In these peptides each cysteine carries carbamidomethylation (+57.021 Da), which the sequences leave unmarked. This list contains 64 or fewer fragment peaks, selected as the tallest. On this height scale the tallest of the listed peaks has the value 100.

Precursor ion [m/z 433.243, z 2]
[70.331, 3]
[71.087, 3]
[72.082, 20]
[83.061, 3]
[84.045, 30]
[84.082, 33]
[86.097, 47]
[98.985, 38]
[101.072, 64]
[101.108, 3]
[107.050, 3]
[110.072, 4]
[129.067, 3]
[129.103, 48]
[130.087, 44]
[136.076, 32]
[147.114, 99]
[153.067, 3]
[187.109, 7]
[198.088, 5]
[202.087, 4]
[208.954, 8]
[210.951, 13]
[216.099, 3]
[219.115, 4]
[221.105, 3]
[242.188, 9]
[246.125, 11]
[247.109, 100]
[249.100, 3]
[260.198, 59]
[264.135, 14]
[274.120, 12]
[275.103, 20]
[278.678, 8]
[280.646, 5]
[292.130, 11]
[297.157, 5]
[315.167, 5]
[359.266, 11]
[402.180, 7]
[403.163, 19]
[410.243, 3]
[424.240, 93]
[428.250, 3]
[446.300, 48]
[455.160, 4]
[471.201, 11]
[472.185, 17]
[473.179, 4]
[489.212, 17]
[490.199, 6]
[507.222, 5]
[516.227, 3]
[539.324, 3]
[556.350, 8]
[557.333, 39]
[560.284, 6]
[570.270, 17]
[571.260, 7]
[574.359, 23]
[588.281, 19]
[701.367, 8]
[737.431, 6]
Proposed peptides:
1) QYQSVLK, 0.99
Mods: none
Precursor neutral mass: 864.471 Da
Stretches of unproven order: Q1-Y2
Assigned peaks: V immonium 72.082, Q-NH3 immonium 84.045, K-NH3 immonium 84.082, L/I immonium 86.097, a1 101.072, K immonium 101.108, y1-H2O 129.103, y1-NH3 130.087, Y immonium 136.076, y1 147.114, internal SV 187.109, internal QS-H2O 198.088, internal QS 216.099, y2-H2O 242.188, y2 260.198, a2 264.135, b2-H2O 274.120, b2-NH3 275.103, y5-H2O^2+ 278.678, b2 292.130, internal QSV-H2O 297.157, internal QSV 315.167, y3 359.266, b3-H2O 402.180, b3-NH3 403.163, precursor-H2O^2+ 424.240, internal QSVL 428.250, y4 446.300, b4-H2O 489.212, b4-NH3 490.199, b4 507.222, y5-H2O 556.350, y5-NH3 557.333, y5 574.359, b5-H2O 588.281, b6-H2O 701.367

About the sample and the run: Peptides were produced with trypsin as the protease. The spectra were recorded on Q Exactive.